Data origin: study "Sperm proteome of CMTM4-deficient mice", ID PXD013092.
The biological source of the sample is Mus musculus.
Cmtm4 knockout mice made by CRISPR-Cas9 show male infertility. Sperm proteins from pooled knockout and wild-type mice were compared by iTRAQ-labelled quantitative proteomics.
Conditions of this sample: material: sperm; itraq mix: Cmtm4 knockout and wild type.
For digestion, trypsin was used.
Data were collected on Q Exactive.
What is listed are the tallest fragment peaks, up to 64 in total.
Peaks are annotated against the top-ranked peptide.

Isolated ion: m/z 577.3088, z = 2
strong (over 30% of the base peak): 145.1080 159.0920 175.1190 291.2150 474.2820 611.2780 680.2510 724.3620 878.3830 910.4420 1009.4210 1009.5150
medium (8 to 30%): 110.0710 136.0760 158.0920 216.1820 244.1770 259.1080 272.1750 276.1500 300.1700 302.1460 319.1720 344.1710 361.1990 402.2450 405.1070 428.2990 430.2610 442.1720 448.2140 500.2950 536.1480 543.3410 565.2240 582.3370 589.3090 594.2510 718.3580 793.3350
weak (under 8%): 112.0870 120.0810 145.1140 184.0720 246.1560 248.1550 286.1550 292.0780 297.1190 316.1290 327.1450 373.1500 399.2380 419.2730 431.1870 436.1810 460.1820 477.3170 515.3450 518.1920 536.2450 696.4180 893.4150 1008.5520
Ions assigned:
175.1190: y1 +R
319.1720: y3 +GS
448.2140: y4 +E
611.2780: y5 +Y
724.3620: y6 +L
910.4420: y7 +W
244.1770: b1 +[iTRAQ4plex]-V
430.2610: b2 +W
543.3410: b3 +L
158.0920: y1-NH3
302.1460: y3-NH3
431.1870: y4-NH3
594.2510: y5-NH3
893.4150: y7-NH3
216.1820: a1
515.3450: a3
112.0870: imm(R-NH3)
136.0760: imm(Y)
159.0920: imm(W)
145.1080: intact tag
Suggested sequence: [iTRAQ4plex]-VWLYEGSR [high, 99%]
Calculated mass: 1152.6049 Da; Mass error: -1.6 ppm; Matched intensity: 42%; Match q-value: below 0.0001; Precursor neutral mass: 1152.603 Da; Order not shown by the fragments: G6-S7